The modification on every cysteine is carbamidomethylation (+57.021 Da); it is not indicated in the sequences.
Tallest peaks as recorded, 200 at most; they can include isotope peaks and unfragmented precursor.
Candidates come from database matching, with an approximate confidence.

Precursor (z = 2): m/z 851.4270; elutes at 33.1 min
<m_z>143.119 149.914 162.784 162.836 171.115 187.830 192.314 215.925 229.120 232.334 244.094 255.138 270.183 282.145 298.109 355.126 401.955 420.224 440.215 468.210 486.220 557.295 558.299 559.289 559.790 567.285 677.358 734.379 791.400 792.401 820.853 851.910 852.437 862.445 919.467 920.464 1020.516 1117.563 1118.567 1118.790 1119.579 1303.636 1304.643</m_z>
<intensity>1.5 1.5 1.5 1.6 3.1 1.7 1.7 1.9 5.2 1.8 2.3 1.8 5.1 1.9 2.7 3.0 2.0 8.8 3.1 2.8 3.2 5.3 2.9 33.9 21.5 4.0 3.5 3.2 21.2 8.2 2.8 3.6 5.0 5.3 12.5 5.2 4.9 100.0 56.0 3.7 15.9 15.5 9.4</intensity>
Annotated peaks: 143.119 (a2), 171.115 (b2), 229.120 (int VE), 270.183 (b3), 420.224 (y4), 559.289 (y13++), 559.790 (y13++ isotope), 567.285 (b6-H2O), 677.358 (y7), 734.379 (y8), 791.400 (y9), 792.401 (y9 isotope), 862.445 (y10), 919.467 (y11), 920.464 (y11 isotope), 1020.516 (y12), 1117.563 (y13), 1118.567 (y13 isotope), 1119.579 (y13 2nd isotope), 1303.636 (y15), 1304.643 (y15 isotope)
First choice: GLVEGEPTGAGGGSLSASR
Probability: 99%
PTMs: none
Molecular formula: C69H116N22O28
Error: +3.8 ppm
Intensity explained: 86%
Protein match: PDZ domain-containing protein GIPC2 (GIPC2, Q8TF65)
Protein's organism: Homo sapiens
Precursor neutral mass: 1700.839 Da

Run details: Source organism: Homo sapiens. Method used for fragmentation: HCD.